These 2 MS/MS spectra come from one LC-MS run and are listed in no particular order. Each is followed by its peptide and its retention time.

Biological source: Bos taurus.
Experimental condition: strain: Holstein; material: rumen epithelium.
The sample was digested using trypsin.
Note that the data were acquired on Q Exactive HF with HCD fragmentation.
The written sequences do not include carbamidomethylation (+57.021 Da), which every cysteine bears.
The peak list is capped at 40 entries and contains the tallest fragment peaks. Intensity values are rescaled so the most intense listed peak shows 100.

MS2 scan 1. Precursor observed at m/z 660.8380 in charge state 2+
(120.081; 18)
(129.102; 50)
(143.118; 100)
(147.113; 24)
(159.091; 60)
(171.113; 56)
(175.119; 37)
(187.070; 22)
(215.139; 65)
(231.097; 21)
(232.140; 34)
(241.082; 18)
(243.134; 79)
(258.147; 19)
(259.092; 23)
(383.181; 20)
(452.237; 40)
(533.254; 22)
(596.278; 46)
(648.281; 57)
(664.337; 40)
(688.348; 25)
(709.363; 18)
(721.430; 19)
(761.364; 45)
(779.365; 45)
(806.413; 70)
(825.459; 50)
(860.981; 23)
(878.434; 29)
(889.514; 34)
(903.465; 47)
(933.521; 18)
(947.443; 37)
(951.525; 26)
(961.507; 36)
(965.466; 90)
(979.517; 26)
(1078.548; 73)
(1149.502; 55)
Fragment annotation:
965.466,y8
243.134,b2
1078.548,y9
215.139,a2
779.365,y6
761.364,y6-18
664.337,y5
175.119,y1
947.443,y8-18
878.434,y7
Likeliest peptide: LEISVDQYPTR
Confidence: 90%
Lower-ranked matches: nothing close
Elution time: 33.0 minutes

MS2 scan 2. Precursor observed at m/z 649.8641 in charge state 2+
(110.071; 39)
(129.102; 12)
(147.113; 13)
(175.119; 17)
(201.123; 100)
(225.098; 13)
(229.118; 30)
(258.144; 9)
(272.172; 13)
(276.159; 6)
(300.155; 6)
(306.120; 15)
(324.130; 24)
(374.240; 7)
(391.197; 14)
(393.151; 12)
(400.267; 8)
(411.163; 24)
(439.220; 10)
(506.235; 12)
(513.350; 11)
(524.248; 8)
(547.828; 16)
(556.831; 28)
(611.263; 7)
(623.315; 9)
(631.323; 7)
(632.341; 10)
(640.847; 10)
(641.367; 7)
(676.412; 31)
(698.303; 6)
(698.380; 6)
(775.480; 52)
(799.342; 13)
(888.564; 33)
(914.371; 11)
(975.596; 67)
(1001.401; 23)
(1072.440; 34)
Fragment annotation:
201.123,int SI
975.596,y8
775.480,y6
110.071,immonium H
888.564,y7
676.412,y5
556.831,y9^2
324.130,b3
411.163,b4
175.119,y1
547.828,y9-18^2
306.120,b3-18
272.172,y2
225.098,int HS
506.235,b5-18
393.151,b4-18
513.350,y4
623.315,b6
400.267,y3
524.248,b5
Likeliest peptide: GEHSIVYLKPR
Confidence: 99%
Lower-ranked matches: nothing close
Looks chimeric with: DIASDTSGDYEK/2 at m/z 650.78, with y1 147.113, b2 229.118, b3 300.155, y3 439.220, y5 611.263, y6 698.303, y7 799.342, y8 914.371, y9 1001.401, y10 1072.440
Elution time: 16.1 minutes